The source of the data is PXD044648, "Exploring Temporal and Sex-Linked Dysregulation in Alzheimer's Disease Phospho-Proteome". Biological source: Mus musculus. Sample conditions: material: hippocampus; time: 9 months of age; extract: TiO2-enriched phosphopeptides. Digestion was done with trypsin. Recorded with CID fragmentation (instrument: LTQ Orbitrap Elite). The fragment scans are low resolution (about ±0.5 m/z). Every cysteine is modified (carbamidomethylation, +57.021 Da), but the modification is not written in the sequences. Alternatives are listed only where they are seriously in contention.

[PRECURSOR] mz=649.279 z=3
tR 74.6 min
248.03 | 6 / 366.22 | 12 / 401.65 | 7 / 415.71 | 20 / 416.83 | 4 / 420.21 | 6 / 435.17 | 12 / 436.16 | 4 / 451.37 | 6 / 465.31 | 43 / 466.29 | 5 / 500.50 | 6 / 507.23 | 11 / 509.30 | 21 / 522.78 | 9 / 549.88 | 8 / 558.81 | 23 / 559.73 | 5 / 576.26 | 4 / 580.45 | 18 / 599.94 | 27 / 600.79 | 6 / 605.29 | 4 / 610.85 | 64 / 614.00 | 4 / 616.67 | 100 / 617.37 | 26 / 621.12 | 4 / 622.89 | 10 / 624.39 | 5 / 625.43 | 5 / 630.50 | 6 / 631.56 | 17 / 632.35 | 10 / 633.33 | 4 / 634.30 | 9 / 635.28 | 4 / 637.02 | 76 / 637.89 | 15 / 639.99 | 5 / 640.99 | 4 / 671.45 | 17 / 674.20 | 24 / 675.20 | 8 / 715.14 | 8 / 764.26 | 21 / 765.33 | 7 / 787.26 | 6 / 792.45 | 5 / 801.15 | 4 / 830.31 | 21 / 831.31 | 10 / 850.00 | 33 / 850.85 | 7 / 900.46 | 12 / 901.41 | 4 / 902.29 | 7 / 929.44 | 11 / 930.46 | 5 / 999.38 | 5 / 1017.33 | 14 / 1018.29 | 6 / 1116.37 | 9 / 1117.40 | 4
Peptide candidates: {"GHYEFPVVDDLS(+79.97)SGDTK": "probable", "GHYEFPVVDDLSS(+79.97)GDTK": "unlikely"}
The site of the modification is ambiguous.
Mods: phosphorylation on S12 | Elemental formula: C82H121N20O33P | Monoisotopic mass: 1944.8143 Da | Precursor neutral mass: 1944.815 Da
Interpreted peaks (best match):
248.03 | 6 y2 / 366.22 | 12 b6++ / 401.65 | 7 ? / 415.71 | 20 b7++ / 416.83 | 4 ? / 420.21 | 6 y4 / 435.17 | 12 ? / 436.16 | 4 ? / 451.37 | 6 ? / 465.31 | 43 b8++ / 466.29 | 5 ? / 500.50 | 6 ? / 507.23 | 11 y5 / 509.30 | 21 y9++ / 522.78 | 9 b9++ / 549.88 | 8 y10-H2O++ / 558.81 | 23 y10++ / 559.73 | 5 ? / 576.26 | 4 y6-H3PO4 / 580.45 | 18 b10++ / 599.94 | 27 ? / 600.79 | 6 ? / 605.29 | 4 ? / 610.85 | 64 ? / 614.00 | 4 ? / 616.67 | 100 p-H3PO4+++ / 617.37 | 26 ? / 621.12 | 4 ? / 622.89 | 10 ? / 624.39 | 5 ? / 625.43 | 5 ? / 630.50 | 6 ? / 631.56 | 17 ? / 632.35 | 10 ? / 633.33 | 4 ? / 634.30 | 9 b5 / 635.28 | 4 b5 isotope / 637.02 | 76 b11++ / 637.89 | 15 ? / 639.99 | 5 ? / 640.99 | 4 ? / 671.45 | 17 b12-H3PO4++ / 674.20 | 24 y6 / 675.20 | 8 y6 isotope / 715.14 | 8 ? / 764.26 | 21 b13++ / 765.33 | 7 ? / 787.26 | 6 y7 / 792.45 | 5 b14++ / 801.15 | 4 ? / 830.31 | 21 b7 / 831.31 | 10 b7 isotope / 850.00 | 33 b15++ / 850.85 | 7 ? / 900.46 | 12 b16++ / 901.41 | 4 ? / 902.29 | 7 y8 / 929.44 | 11 b8 / 930.46 | 5 b8 isotope / 999.38 | 5 y9-H2O / 1017.33 | 14 y9 / 1018.29 | 6 y9 isotope / 1116.37 | 9 y10 / 1117.40 | 4 y10 isotope